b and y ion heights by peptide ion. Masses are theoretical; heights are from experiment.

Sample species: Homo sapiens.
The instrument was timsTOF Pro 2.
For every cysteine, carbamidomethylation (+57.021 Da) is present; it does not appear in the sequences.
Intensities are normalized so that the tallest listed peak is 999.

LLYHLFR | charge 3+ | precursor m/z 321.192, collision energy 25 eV
286.669 465 y4++
322.187 188 y2+
368.200 255 y5++
435.271 508 y3+
527.298 115 b4+
572.330 999 y4+
735.394 292 y5+

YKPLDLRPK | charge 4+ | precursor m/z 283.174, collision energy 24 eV
200.637 68 y3++
400.267 568 y3+
513.351 840 y4+
628.378 893 y5+
741.462 999 y6+

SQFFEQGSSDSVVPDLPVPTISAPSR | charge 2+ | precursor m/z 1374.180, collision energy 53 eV
517.273 863 y5+
630.357 72 y6+
639.277 536 b5+
731.405 687 y7+
828.457 999 y8+
1024.579 144 y10+
1113.448 488 b10+
1137.663 448 y11+
1200.480 96 b11+
1349.742 400 y13+
1398.617 496 b13+
1610.697 208 b15+

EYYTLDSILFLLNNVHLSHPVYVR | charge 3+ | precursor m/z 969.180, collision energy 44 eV
293.113 56 b2+
456.177 807 b3+
554.307 335 y9++
557.224 447 b4+
633.372 211 y5+
717.884 509 y12++
770.431 509 y6+
774.426 304 y13++
830.968 999 y14++
872.367 509 b7+
904.502 596 y15++
961.044 416 y16++
970.547 440 y8+
985.451 372 b8+
1017.586 379 y17++
1061.102 484 y18++
1107.606 136 y9+
1118.615 453 y19++
1175.157 416 y20++
1225.681 416 y21++
1245.604 372 b10+
1307.213 571 y22++
1320.717 316 y11+
1547.844 279 y13+

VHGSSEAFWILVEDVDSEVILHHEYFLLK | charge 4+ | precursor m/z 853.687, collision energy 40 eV
260.197 278 y2+
334.654 357 b7++
381.188 293 b4+
501.227 687 b9++
520.349 94 y4+
543.790 270 y8++
557.769 353 b10++
597.263 199 b6+
600.332 390 y9++
614.311 409 b11++
663.846 327 b12++
668.300 173 b7+
728.367 394 b13++
812.455 263 y6+
814.446 229 y13++
815.368 999 b8+
871.959 440 y14++
921.493 409 y15++
949.514 34 y7+
979.007 195 y16++
1001.448 443 b9+
1043.528 590 y17++
1086.573 252 y8+
1093.062 672 y18++
1114.532 372 b10+
1149.604 432 y19++
1199.657 214 y9+
1206.146 338 y20++
1227.616 300 b11+
1312.741 428 y10+
1326.684 128 b12+

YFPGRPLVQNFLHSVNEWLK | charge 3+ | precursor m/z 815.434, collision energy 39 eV
311.139 692 b2+
446.276 207 y3+
506.764 749 y8++
529.793 471 b9++
563.306 699 y9++
586.814 714 b10++
660.348 371 b11++
689.362 471 y5+
693.862 471 y11++
716.890 507 b12++
718.367 357 b6+
757.891 771 y12++
785.420 663 b13++
788.430 771 y6+
807.425 528 y13++
828.936 442 b14++
875.462 742 y7+
878.470 464 b15++
912.494 457 y15++
935.492 564 b16++
1000.013 635 b17++
1012.521 485 y8+
1058.578 314 b9+
1067.581 856 y18++
1093.052 471 b18++
1125.605 442 y9+
1141.116 999 y19++
1149.595 771 b19++
1172.621 464 b10+
1319.690 500 b11+
1386.716 300 y11+

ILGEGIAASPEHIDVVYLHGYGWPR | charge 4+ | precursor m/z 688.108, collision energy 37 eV
227.175 234 b2+
272.172 368 y2+
284.197 323 b3+
413.239 308 b4+
436.712 409 y7++
458.251 108 y3+
470.261 316 b5+
493.254 412 y8++
515.273 197 y4+
574.785 345 y9++
588.306 330 b12++
654.382 137 b7+
673.854 579 y11++
678.336 241 y5+
731.367 305 y12++
735.357 999 y6+
787.909 527 y13++
856.439 301 y14++
872.416 676 y7+
920.960 368 y15++
969.487 601 y16++
985.500 301 y8+
1013.003 368 y17++
1038.547 234 b11+
1048.521 312 y18++
1084.040 379 y19++
1140.582 279 y20++
1148.564 245 y9+
1169.092 241 y21++
1175.605 267 b12+
1247.632 89 y10+
1346.700 327 y11+
1461.727 97 y12+
1574.811 149 y13+

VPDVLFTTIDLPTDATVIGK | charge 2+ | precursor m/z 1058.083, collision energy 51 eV
312.155 442 b3+
411.224 980 b4+
416.287 913 y4+
524.308 874 b5+
588.372 864 y6+
671.376 768 b6+
772.424 922 b7+
873.472 663 b8+
901.499 980 y9+
986.556 739 b9+
1014.583 701 y10+
1101.583 490 b10+
1129.610 653 y11+
1214.667 596 b11+
1242.694 999 y12+
1343.742 346 y13+
1591.858 336 y15+